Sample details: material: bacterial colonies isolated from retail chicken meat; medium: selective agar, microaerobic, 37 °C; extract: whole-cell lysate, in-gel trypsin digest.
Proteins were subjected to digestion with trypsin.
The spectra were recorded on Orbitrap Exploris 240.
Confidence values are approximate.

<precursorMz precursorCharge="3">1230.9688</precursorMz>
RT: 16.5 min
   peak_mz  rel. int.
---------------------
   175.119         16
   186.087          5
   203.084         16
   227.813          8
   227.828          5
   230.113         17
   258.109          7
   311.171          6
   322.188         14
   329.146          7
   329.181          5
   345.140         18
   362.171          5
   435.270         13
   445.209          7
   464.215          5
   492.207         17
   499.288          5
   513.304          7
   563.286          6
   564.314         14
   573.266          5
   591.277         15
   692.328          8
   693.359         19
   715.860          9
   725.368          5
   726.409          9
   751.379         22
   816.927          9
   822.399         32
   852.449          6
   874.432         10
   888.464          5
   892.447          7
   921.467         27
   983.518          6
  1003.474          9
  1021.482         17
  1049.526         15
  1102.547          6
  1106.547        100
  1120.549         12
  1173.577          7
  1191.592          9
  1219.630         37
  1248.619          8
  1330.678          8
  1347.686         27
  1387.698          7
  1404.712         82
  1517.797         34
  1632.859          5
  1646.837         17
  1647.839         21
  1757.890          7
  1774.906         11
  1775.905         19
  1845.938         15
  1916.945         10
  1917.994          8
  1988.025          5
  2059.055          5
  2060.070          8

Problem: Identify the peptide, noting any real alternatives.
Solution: TQDFVTSLEVAGVTAIAAAAQEIGQLGQVEEELFR, 98%

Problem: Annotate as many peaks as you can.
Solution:
* 175.119 = y1
* 186.087 = internal-GQ
* 230.113 = b2
* 258.109 = internal-QE
* 322.188 = y2
* 329.146 = internal-AQE
* 329.181 = internal-AGVT
* 345.140 = b3
* 362.171 = internal-DFV
* 435.270 = y3
* 464.215 = a4
* 492.207 = b4
* 563.286 = a5
* 564.314 = y4
* 573.266 = b5-18
* 591.277 = b5
* 692.328 = b6
* 693.359 = y5
* 822.399 = y6
* 874.432 = b8-18
* 892.447 = b8
* 921.467 = y7
* 1003.474 = b9-18
* 1021.482 = b9
* 1049.526 = y8
* 1102.547 = b10-18
* 1106.547 = y9
* 1120.549 = b10
* 1173.577 = b11-18
* 1191.592 = b11
* 1219.630 = y10
* 1248.619 = b12
* 1347.686 = b13
* 1387.698 = y12-17
* 1404.712 = y12
* 1517.797 = y13
* 1632.859 = b16
* 1646.837 = y14
* 1647.839 = y14 isotope
* 1757.890 = b18-17
* 1774.906 = b18
* 1775.905 = b18 isotope
* 1845.938 = b19
* 1988.025 = y18
* 2059.055 = y19
* 2060.070 = y19 isotope

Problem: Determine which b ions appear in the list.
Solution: b2, b3, b4, b5, b6, b8, b9, b10, b11, b12, b13, b16, b18 and b19.